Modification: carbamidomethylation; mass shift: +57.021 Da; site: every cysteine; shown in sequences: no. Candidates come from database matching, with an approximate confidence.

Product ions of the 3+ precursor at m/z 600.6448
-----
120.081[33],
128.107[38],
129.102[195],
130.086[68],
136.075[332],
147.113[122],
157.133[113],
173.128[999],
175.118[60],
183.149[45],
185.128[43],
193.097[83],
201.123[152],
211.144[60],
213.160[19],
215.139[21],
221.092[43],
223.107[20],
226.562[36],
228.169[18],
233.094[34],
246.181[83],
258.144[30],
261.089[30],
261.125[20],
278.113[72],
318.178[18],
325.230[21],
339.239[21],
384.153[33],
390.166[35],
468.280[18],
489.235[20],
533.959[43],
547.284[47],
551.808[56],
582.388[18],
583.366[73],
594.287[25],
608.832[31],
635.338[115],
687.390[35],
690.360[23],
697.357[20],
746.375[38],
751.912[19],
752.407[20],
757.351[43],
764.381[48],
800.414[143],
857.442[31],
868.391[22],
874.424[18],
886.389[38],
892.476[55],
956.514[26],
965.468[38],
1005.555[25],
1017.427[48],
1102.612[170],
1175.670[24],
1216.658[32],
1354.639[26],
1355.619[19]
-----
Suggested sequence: SLGYYNPLKEPYEVK
Confidence: almost certain
Lower-ranked matches: none
Intensity explained: 71%; Backbone bonds with an ion: 11 of 14; Organism: Fervidobacterium pennivorans; Precursor neutral mass: 1798.913 Da; Cleavage: one end was not made by the enzyme
Labelled peaks: 129.102 y(1)-H2O, 130.086 y(1)-NH3, 136.075 Y immonium, 147.113 y(1), 173.128 a(2), 183.149 int PL-CO, 193.097 int GY-CO, 201.123 b(2), 211.144 int PL, 221.092 int GY, 228.169 y(2)-H2O, 246.181 y(2), 258.144 b(3), 261.125 int PY, 278.113 int YN, 339.239 int PLK, 384.153 int GYY, 390.166 int EPY, 468.280 int PLKE, 489.235 int PYEV, 551.808 y(9)++, 608.832 y(10)++, 635.338 y(5), 690.360 y(11)++, 746.375 y(6)-H2O, 764.381 y(6), 892.476 y(7), 1005.555 y(8), 1102.612 y(9), 1216.658 y(10)

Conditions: The sample analysed here came from Fervidobacterium pennivorans DSM 9078. Sample details: strain: DSM 9078; genome: CP003260. Digestion enzyme: trypsin. The mass spectrometer used for acquisition was Orbitrap Exploris 480.